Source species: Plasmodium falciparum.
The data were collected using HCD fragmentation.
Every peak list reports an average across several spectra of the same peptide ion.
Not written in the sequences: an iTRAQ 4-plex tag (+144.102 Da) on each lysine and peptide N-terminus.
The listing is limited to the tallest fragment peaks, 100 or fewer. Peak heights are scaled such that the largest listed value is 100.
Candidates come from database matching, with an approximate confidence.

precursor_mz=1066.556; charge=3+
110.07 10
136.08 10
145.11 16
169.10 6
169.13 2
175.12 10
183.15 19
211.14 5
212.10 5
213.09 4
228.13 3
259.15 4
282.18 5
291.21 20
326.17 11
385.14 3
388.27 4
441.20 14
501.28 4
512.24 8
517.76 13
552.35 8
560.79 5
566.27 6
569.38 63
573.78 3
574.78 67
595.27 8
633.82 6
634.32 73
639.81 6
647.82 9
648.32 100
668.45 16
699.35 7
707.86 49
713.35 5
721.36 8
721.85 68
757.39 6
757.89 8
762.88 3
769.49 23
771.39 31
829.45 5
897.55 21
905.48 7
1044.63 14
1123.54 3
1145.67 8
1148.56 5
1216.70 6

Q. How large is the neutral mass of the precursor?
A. By the relation M = (m/z − 1.00728) × 3, M is 3196.646 Da.

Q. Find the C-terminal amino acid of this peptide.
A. That is arginine (R).

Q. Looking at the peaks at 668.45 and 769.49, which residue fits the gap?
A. Subtraction gives 101.04, which matches the residue mass of threonine (T) (101.05).

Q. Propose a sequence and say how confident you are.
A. {"NMNEKENFFVPIDDATFQTVPALIR": "99%"}

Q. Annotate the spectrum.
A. [(648.32, "b8^2"), (721.85, "b9^2"), (574.78, "b7^2"), (569.38, "y5"), (771.39, "b10^2"), (769.49, "y7"), (897.55, "y8"), (183.15, "internal-PI-CO"), (668.45, "y6"), (145.11, "tag ion"), (441.20, "internal-PIDD"), (1044.63, "y9"), (517.76, "b6^2"), (326.17, "internal-PID"), (175.12, "y1"), (1145.67, "y10"), (552.35, "y5-NH3"), (512.24, "internal-PIDDA"), (905.48, "b5"), (1216.70, "y11"), (639.81, "b8-NH3^2"), (169.10, "internal-PA"), (566.27, "b7-NH3^2"), (211.14, "internal-PI"), (713.35, "b9-NH3^2"), (1148.56, "b7"), (282.18, "internal-PAL"), (259.15, "b1"), (762.88, "b10-NH3^2")]

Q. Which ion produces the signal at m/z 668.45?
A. m/z: 668.45 | Ion: y6 | Description: the last 6 residues (VPALIR), charge 1+